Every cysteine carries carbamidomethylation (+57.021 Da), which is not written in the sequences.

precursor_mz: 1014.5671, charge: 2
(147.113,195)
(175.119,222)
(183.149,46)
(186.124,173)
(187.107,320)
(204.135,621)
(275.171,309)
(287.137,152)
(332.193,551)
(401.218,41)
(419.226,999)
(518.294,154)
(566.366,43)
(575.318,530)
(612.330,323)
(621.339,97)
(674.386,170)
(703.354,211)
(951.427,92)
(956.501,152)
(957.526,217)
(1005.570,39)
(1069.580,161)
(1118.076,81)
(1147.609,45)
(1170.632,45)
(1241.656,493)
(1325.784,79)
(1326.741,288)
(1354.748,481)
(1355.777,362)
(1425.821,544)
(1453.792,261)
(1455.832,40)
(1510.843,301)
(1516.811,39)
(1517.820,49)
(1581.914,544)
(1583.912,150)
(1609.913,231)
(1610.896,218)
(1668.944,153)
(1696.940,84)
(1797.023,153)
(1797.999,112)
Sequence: DVGGAFRPGVLTALVGVSGAGK
Estimated probability: 99%
Modifications: none | Error: +1.6 ppm | Matched intensity: 72% | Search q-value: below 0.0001
Peak identities: 147.113 (y1+); 186.124 (y2-H2O+); 187.107 (a2+); 204.135 (y2+); 275.171 (y3+); 332.193 (y4+); 401.218 (y5-H2O+); 419.226 (y5+); 518.294 (y6+); 575.318 (y7+); 612.330 (b13-H2O++); 621.339 (b13++); 674.386 (y8+); 703.354 (b7+); 956.501 (b10+); 1005.570 (precursor-H2O++); 1069.580 (b11+); 1170.632 (b12+); 1241.656 (b13+); 1325.784 (y15+); 1354.748 (b14+); 1510.843 (b16+); 1581.914 (a17+); 1609.913 (b17+); 1668.944 (a18+); 1696.940 (b18+); 1797.023 (y20-NH3+)

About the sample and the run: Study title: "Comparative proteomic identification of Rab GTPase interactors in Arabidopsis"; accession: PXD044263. Sample from Arabidopsis thaliana. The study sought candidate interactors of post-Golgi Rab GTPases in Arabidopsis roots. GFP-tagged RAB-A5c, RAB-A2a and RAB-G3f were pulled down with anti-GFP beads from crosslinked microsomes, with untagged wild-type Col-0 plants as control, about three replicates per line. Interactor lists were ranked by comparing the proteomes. Experimental condition: strain: Col-0; material: roots; treatment: naphthyl acetic acid; dose: 5 µM; time: 3 days after treatment (17 days growth); medium: 0.3x Murashige and Skoog, 1% sucrose, liquid; extract: anti-GFP co-immunoprecipitation of crosslinked microsomes. The peptides result from digestion with trypsin. The mass spectrometer was Q Exactive.